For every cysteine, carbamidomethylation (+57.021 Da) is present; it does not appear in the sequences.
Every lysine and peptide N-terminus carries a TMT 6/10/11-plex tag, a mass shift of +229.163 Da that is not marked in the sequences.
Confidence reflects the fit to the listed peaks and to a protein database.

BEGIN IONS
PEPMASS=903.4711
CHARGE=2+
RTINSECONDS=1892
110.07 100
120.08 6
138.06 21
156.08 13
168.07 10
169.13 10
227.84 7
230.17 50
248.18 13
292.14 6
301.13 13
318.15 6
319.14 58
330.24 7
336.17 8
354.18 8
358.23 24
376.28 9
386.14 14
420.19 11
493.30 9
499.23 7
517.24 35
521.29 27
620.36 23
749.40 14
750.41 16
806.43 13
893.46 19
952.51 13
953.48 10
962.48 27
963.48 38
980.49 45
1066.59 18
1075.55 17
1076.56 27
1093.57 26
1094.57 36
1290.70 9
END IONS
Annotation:
y2 +HY	319.14
y3 +T	420.19
y4 +P	517.24
b1 +Q	358.23
b2 +Y	521.29
b3 +V	620.36
b4 +E	749.40
b5 +G	806.43
b6 +S	893.46
b7 +S	980.49
b8 +I	1093.57
y2-H2O	301.13
y4-H2O	499.23
b7-H2O	962.48
b8-NH3	1076.56
a1	330.24
a2	493.30
internal PTH-H2O	318.15
internal PTH	336.17
Imm-H	110.07
cleaved tag	230.17
Potential peptides:
  QYVEGSSIPVPTHY (0.99)
Modified residues: only the fixed ones; Theoretical neutral mass: 1804.9199 Da; Precursor mass error: +4.3 ppm; From protein: Autotaxin (ENPP2, Q13822); Measured neutral mass: 1804.928 Da; Peptide ends: one end was not made by the enzyme; Order not fixed by the main ion series: P9-V10, H13-Y14

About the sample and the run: The material is from Homo sapiens. Sample details: material: vitreous humor. Enzyme: trypsin. The instrument was Orbitrap Exploris 480, and the fragmentation method was HCD.